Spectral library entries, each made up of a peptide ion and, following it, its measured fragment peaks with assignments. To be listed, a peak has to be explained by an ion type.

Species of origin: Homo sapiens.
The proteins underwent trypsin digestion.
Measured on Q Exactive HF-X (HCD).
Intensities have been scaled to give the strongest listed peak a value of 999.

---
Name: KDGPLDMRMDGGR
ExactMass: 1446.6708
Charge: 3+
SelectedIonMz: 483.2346
data:
- [175.120, 115, "y1"]
- [226.120, 105, "b2-H2O"]
- [232.141, 93, "y2"]
- [244.131, 286, "b2"]
- [289.163, 999, "y3"]
- [301.152, 215, "b3"]
- [404.190, 299, "y4"]
ID confidence: near certain